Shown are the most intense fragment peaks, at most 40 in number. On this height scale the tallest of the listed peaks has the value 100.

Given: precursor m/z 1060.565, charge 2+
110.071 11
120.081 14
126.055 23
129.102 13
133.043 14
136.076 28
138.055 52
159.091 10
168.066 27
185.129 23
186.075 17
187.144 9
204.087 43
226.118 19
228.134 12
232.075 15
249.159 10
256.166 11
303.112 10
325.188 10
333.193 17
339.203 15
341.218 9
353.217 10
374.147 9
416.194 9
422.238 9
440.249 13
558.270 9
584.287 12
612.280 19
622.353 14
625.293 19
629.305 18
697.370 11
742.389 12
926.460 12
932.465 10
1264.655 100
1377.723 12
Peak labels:
y2 +WK 333.19
y4 +YE 625.29
y7 +TSI 926.46
y10 +PQI 1264.66
y11 +I 1377.72
b2 +LA 185.13
b3 +A 256.17
b4 +C[+57.0215] 416.19
b6 +VN 629.31
b7 +L 742.39
y1-H2O 129.10
b6-NH3 612.28
int PQ 226.12
int NL 228.13
int AC[+57.0215] 232.08
int AAC[+57.0215] 303.11
int IPQ 339.20
int NLI 341.22
int C[+57.0215]VN 374.15
int PQIT 440.25
C(cam) immonium 133.04
Y immonium 136.08
W immonium 159.09
Potential peptides:
1. LAAC[+57.0215]VNLIPQITSIYEWK as its M+1 isotope, 90%
Molecular formula: C98H155N23O27S; Monoisotopic mass: 2118.1183 Da; Source protein: Protein CutA (CUTA, O60888); Order not shown by the fragments: L1-A2, V5-N6, P9-I11, T12-I14, Y15-E16, W17-K18

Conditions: Source species: Homo sapiens. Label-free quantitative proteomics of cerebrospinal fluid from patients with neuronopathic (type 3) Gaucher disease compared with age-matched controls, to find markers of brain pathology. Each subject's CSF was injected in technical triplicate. CSF proteins reduced (DTT), alkylated (iodoacetamide), trypsin digested; nanoUPLC C18 HSS T3 column, 120 min gradient; Q Exactive DDA Top12; Progenesis label-free quantification, Mascot search. Sample details: material: cerebrospinal fluid; method: label-free nanoLC-MS/MS, Q Exactive DDA Top12. How were the ions fragmented? By HCD.